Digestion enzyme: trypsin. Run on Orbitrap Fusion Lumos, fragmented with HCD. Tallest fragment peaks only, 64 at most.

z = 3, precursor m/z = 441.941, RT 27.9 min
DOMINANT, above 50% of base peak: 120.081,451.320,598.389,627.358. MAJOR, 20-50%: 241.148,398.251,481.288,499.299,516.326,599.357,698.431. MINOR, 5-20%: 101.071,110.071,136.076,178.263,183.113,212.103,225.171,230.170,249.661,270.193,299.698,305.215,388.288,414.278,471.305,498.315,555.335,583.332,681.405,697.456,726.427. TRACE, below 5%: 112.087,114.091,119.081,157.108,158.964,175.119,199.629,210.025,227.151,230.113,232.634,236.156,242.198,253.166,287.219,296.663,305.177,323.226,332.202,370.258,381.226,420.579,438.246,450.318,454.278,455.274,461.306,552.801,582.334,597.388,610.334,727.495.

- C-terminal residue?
  K = lysine.

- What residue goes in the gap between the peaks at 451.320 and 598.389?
  The residue matching the gap of 147.069 is phenylalanine (F), residue mass 147.068.

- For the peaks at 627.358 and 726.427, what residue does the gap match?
  Difference 99.069, in line with valine (V) (residue mass 99.068).

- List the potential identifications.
    RLQTQVFK[+304.2071] - confident

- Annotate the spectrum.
  y1+ = 451.32, y2+ = 598.39, y2++ = 299.70, y3+ = 697.46, b2+ = 270.19, b3+ = 398.25, b3++ = 199.63, b4+ = 499.30, b5+ = 627.36, b6+ = 726.43, y5-NH3++ = 455.27, b2-NH3+ = 253.17, b3-NH3+ = 381.23, b4-H2O+ = 481.29, b4-H2O++ = 241.15, b5-NH3+ = 610.33, b5-H2O++ = 305.18, a2+ = 242.20, a3+ = 370.26, a4+ = 471.31, a6+ = 698.43, internal QT-H2O = 212.10, internal QT = 230.11, Q immonium = 101.07, R-NH3 immonium = 112.09, F immonium = 120.08, tag ion = 305.22

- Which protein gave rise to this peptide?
  Small ribosomal subunit protein uS4 (Rps9, Q6ZWN5), residues 109 to 116.

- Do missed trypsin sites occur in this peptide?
  missed=1; after R1.